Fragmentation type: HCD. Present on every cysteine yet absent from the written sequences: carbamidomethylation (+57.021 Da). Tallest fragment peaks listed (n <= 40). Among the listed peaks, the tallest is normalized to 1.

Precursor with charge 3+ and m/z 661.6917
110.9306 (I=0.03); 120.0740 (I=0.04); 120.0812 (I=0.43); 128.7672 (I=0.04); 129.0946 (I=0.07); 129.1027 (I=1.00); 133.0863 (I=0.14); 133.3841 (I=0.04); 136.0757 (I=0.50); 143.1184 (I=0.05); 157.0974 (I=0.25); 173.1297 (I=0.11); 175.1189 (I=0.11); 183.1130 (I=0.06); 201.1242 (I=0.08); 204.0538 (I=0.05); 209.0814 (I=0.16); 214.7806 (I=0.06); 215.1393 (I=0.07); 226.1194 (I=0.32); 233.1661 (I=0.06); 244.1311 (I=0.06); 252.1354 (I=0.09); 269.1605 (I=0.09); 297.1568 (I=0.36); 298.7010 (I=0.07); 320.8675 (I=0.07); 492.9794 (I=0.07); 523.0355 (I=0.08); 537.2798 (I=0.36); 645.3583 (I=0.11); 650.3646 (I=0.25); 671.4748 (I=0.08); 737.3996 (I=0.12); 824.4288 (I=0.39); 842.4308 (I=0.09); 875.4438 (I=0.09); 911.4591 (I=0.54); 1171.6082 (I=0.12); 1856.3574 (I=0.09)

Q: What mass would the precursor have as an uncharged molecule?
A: It comes to 1982.053 Da, via (m/z − 1.00728) × 3.

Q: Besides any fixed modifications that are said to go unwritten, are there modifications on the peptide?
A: No modifications to list.

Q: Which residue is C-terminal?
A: R, that is, arginine.

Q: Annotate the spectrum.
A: 175.1189 = y1 +R, 537.2798 = y4 +NTF, 650.3646 = y5 +L, 737.3996 = y6 +S, 824.4288 = y7 +S, 911.4591 = y8 +S, 1171.6082 = y10 +FI, 157.0974 = b2 +GV, 244.1311 = b3 +S, 226.1194 = b3-H2O, 297.1568 = b4-H2O, 129.1027 = a2, 173.1297 = TV-CO internal, 183.1130 = TV-H2O internal, 201.1242 = TV internal, 645.3583 = PTVTVF internal, 120.0812 = immonium F

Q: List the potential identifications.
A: GVSAPTVTVFISSSLNTFR [confident, 99%]